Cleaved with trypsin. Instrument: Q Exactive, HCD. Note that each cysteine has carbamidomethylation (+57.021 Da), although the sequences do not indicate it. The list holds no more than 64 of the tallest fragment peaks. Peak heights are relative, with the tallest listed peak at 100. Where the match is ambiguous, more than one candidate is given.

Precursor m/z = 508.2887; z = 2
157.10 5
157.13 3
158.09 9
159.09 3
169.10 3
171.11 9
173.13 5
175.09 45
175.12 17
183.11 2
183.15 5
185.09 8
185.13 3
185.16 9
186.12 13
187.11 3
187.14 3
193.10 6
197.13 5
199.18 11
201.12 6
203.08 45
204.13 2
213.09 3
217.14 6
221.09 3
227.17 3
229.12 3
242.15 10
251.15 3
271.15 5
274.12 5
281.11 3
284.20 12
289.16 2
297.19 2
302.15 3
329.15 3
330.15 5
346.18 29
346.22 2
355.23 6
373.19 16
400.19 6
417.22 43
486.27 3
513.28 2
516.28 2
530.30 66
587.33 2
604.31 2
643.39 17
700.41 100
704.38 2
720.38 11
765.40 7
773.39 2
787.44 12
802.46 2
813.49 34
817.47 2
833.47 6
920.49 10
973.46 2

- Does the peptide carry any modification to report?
  Modifications to report: none.

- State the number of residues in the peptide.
  11 residues long.

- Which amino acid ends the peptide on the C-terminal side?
  Arginine, written R.

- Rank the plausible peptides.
    AMIGIIAGGGR (confidence 0.99)

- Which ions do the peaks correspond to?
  {"157.13": "int. IA-CO", "158.09": "y1-NH3", "171.11": "int. IG", "175.09": "a2", "175.12": "y1", "185.13": "int. IA", "199.18": "int. II-CO", "203.08": "b2", "227.17": "int. II", "242.15": "int. IAG", "284.20": "int. IGI", "289.16": "y3", "302.15": "int. MIG", "329.15": "y4-NH3", "346.18": "y4", "355.23": "int. GIIA", "373.19": "b4", "400.19": "y5-NH3", "417.22": "y5", "486.27": "b5", "513.28": "y6-NH3", "530.30": "y6", "643.39": "y7", "700.41": "y8", "813.49": "y9"}

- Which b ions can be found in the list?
  b2, b4 and b5.

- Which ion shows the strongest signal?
  The identity of the m/z 700.41 peak is y8: the last 8 residues (GIIAGGGR), charge 1+.

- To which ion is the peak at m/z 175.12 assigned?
  Assignment for m/z 175.12: y1, i.e. the last residue (R), charge 1+.